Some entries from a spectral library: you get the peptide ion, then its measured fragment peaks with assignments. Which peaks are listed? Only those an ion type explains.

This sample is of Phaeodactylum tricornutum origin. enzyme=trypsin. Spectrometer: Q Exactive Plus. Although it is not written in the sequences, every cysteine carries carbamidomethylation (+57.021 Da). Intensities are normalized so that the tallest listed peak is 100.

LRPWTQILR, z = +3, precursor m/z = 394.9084
```text
86.0968, 100.0% = imm L/I;
175.1183, 26.4% = y(1);
101.0711, 15.5% = imm Q;
84.0448, 12.8% = imm Q-NH3;
253.1651, 12.3% = b(2)-NH3;
401.2852, 11.1% = y(3);
288.2018, 8.8% = y(2);
159.0909, 6.0% = imm W;
270.1911, 5.2% = b(2);
512.3199, 5.0% = y(4)-NH3;
158.0924, 5.0% = y(1)-NH3;
112.0869, 4.5% = imm R-NH3;
525.3256, 4.2% = a(4);
553.3212, 3.9% = b(4);
529.3412, 3.8% = y(4);
896.4942, 3.3% = y(7)-NH3;
636.3541, 3.0% = b(5)-H2O
```
Confidence: 99%

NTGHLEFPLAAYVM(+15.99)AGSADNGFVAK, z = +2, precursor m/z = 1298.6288
```text
799.3705, 100.0% = b(7);
652.3029, 91.2% = b(6);
410.1765, 84.4% = b(4);
523.2608, 63.1% = b(5);
1798.8833, 46.4% = y(18) iso1;
1733.8810, 45.5% = y(18)-CH4SO;
382.1804, 33.7% = a(4);
782.3410, 33.2% = b(7)-NH3;
495.2647, 33.1% = a(5);
635.3607, 32.4% = y(6);
771.3799, 31.5% = a(7);
965.4602, 30.3% = y(10);
1797.8870, 29.8% = y(18);
1151.5773, 28.6% = b(11);
1119.5414, 24.1% = y(12)-CH4SO;
1183.5328, 23.5% = y(12);
1413.7010, 22.3% = b(13);
1036.5062, 20.7% = y(11);
1080.5387, 20.4% = b(10);
1429.6809, 19.0% = y(14)-NH3 iso1;
624.3080, 18.5% = a(6);
1428.6670, 18.0% = y(14)-NH3;
1587.7556, 17.8% = y(16);
1314.6417, 17.1% = b(12);
1452.7122, 16.7% = y(15)-CH4SO;
1523.7373, 16.7% = y(16)-CH4SO;
1516.6951, 15.9% = y(15);
821.4103, 15.5% = y(8);
1880.9528, 15.2% = y(19)-CH4SO;
218.1481, 13.5% = y(2);
750.3781, 13.1% = y(7);
521.3097, 9.0% = y(5);
1009.5009, 8.9% = b(9);
1445.6755, 8.8% = y(14);
211.1424, 8.7% = internal PL;
908.4371, 8.7% = y(9);
393.1501, 8.3% = b(4)-NH3;
317.2169, 8.0% = y(3);
1944.9436, 8.0% = y(19);
1381.6630, 7.5% = y(14)-CH4SO;
1282.6058, 7.4% = y(13)
```
Confidence: 99%

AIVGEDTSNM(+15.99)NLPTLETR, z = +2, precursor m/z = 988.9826
```text
716.3891, 100.0% = y(6);
185.1273, 23.0% = b(2);
276.1650, 22.4% = y(2);
157.1326, 21.2% = a(2);
405.2070, 16.2% = y(3);
829.4729, 10.5% = y(7);
943.5170, 10.1% = y(8);
1227.6279, 10.1% = y(11)-CH4SO;
1443.6968, 9.1% = y(13)-CH4SO;
175.1181, 8.4% = y(1);
1629.7638, 8.1% = y(15)-CH4SO;
1328.6675, 7.9% = y(12)-CH4SO;
401.1633, 7.5% = internal VGED;
1291.6221, 7.2% = y(11);
518.2905, 6.8% = y(4);
1140.5931, 6.8% = y(10)-CH4SO;
1026.5531, 5.8% = y(9)-CH4SO;
1204.5919, 5.8% = y(10);
1392.6750, 5.7% = y(12);
1507.6899, 5.5% = y(13);
619.3383, 5.5% = y(5);
286.1378, 5.3% = internal VGE;
1693.7651, 5.2% = y(15);
699.3664, 4.8% = y(6)-NH3;
1090.5502, 4.7% = y(9);
698.3823, 4.6% = y(6)-H2O;
157.0962, 3.4% = internal VG;
302.0959, 3.4% = internal GED;
284.1955, 3.2% = b(3);
403.1424, 2.8% = internal GEDT;
187.0702, 2.8% = internal GE;
1728.8275, 2.6% = y(16)-CH4SO;
341.2166, 2.6% = b(4);
1261.5715, 2.1% = b(12);
1572.7336, 2.1% = y(14)-CH4SO;
387.1955, 1.8% = y(3)-H2O;
217.0800, 1.7% = internal DT;
1676.7438, 1.7% = y(15)-NH3;
313.2222, 1.6% = a(4);
686.3312, 1.6% = b(7);
262.0849, 1.6% = internal NM(+15.99);
159.0759, 1.5% = internal GE-CO;
228.1334, 1.5% = internal NL
```
Confidence: 99%

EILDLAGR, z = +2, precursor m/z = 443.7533
```text
86.0968, 100.0% = imm L/I;
215.1382, 49.9% = a(2);
531.2867, 35.1% = y(5);
416.2599, 34.5% = y(4);
644.3694, 26.7% = y(6);
303.1761, 18.3% = y(3);
229.1175, 13.2% = internal LD;
175.1184, 10.3% = y(1);
232.1395, 8.4% = y(2);
243.1327, 7.8% = b(2);
129.0656, 6.5% = internal AG;
102.0551, 6.3% = a(1);
201.1225, 6.2% = internal LD-CO;
158.0919, 5.2% = y(1)-NH3;
286.1494, 4.1% = y(3)-NH3;
225.1224, 3.9% = b(2)-H2O;
84.0447, 3.9% = imm E-H2O;
338.2065, 3.0% = b(3)-H2O;
453.2308, 2.5% = b(4)-H2O;
342.2027, 2.2% = internal ILD;
112.0870, 2.1% = imm R-NH3;
514.2608, 1.8% = y(5)-NH3;
399.2338, 1.7% = y(4)-NH3;
513.2724, 1.5% = y(5)-H2O;
88.0395, 1.5% = imm D
```
Confidence: 99%

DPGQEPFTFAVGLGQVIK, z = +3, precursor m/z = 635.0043
```text
714.4478, 100.0% = y(7);
260.1961, 53.5% = y(2);
407.2643, 49.0% = y(8)²⁺;
544.3461, 46.3% = y(5);
147.1124, 45.0% = y(1);
854.3660, 39.7% = b(8)-H2O;
527.2101, 32.9% = b(5);
872.3788, 31.3% = b(8);
143.1179, 28.7% = internal AV-CO;
813.5240, 27.8% = y(8);
186.0865, 22.7% = internal GQ;
1090.4891, 21.9% = b(10);
171.1121, 21.7% = internal AV;
412.1844, 20.9% = internal PGQE;
285.1560, 20.3% = internal GQV;
1019.4537, 19.1% = b(9);
657.4285, 17.4% = y(6);
884.5632, 13.0% = y(9);
356.1927, 12.8% = internal GLGQ;
359.2632, 12.6% = y(3);
242.1859, 12.0% = y(2)-H2O;
283.1400, 12.0% = internal PGQ;
299.1732, 11.8% = internal LGQ;
771.3254, 7.4% = b(7);
398.1671, 6.8% = b(4);
245.1287, 6.3% = internal PF;
487.3233, 5.5% = y(4);
217.1338, 5.4% = internal PF-CO;
398.2406, 5.4% = internal LGQV;
213.0881, 4.5% = b(2);
1001.4271, 4.5% = b(9)-H2O
```
Confidence: 99%